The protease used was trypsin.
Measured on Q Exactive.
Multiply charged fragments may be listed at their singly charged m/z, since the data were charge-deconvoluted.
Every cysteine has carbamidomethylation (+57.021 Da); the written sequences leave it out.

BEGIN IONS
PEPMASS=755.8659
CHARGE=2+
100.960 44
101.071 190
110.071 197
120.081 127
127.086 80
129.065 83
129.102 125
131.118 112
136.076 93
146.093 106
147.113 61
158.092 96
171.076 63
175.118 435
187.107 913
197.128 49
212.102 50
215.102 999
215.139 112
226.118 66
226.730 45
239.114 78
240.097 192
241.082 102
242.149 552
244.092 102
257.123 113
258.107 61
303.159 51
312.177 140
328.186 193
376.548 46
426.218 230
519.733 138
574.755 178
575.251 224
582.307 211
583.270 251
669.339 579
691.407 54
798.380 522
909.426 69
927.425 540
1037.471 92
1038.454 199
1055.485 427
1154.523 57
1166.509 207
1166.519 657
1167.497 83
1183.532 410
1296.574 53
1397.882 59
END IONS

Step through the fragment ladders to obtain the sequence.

Neutral mass 1509.717 Da (precursor m/z 755.8659, 2+).

We read the y series from the C-terminus, starting from water plus a proton (19.018):
y1 175.118: +156.100 = R
y2 312.177: +137.059 = H
y3 426.218: +114.041 = N
y(n) 582.307: +156.089 = a gap that could be R, or G + V
y(n) 669.339: +87.032 = S
y(n) 798.380: +129.041 = E
y(n) 927.425: +129.045 = E
y(n) 1055.485: +128.060 = Q
y(n) 1183.532: +128.047 = Q
MH+ - last y ion: 327.19 = a gap (residues unknown)

b fragments, read from the N-terminus, starting with one proton (1.007):
b2 215.102: +214.095 = a gap that could be D + V
b3 328.186: +113.084 = L/I

Reading, N- to C-terminus: <214.095>LQQEES<156.089>NHR (unresolved stretches are given as masses). Leu and Ile weigh the same, so both are written L.

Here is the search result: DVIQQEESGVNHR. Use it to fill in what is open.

214.095 Da is DV, whose residues add up to 214.095.
156.089 Da is GV, whose residues add up to 156.090.
Peptide mass: 1509.717 Da (calculated).

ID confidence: confident
Ions assigned: 175.118 y1, 312.177 y2, 426.218 y3, 582.307 y5, 669.339 y6, 798.380 y7, 927.425 y8, 1055.485 y9, 1183.532 y10, 215.102 b2, 328.186 b3, 158.092 y1-NH3, 909.426 y8-H2O, 1037.471 y9-H2O, 1038.454 y9-NH3, 519.733 y9-NH3++, 1166.519 y10-NH3, 583.270 y10-H2O++, 187.107 a2, 240.097 int QE-H2O, 242.149 int IQ, 257.123 int QQ, 258.107 int QE, 101.071 imm Q, 110.071 imm H